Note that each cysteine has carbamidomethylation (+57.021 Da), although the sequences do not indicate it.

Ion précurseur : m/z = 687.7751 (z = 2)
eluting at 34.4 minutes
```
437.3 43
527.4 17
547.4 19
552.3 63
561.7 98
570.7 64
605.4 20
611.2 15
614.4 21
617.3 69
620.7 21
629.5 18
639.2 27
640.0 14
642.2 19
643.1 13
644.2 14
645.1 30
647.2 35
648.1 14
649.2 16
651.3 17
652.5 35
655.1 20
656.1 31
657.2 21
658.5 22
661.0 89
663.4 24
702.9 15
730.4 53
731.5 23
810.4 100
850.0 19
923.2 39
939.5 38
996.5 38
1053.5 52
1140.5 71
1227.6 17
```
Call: FSSGGEEEDFDR
ID confidence: 0.99
Modifications: none; Calculated monoisotopic mass: 1373.5372 Da; Cleavages seen: 8 of 11; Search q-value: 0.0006; Protein: Actin-binding LIM protein 3 (Ablim3, Q69ZX8); Neutral mass: 1373.536 Da; Order not fixed by the main ion series: F10-R12
Fragment matches:
ion	m/z
y3	437.3
y9^2	527.4
b6-18	547.4
y4	552.3
y10^2	570.7
y11-18^2	605.4
y11^2	614.4
y5-18	663.4
y6	810.4
y7	939.5
y8	996.5
y9	1053.5
y10	1140.5
y11	1227.6

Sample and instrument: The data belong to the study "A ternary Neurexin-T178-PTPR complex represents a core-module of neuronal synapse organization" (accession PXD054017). Organisms in this study: Mus musculus and Rattus norvegicus. Sample details: material: brain membrane fraction; treatment: affinity purification with anti-NRX1A; method: Orbitrap Elite, CID top10. Protein cleavage by trypsin. Fragmentation was done with CID. Fragments were measured at unit resolution, so match them within 0.5 m/z.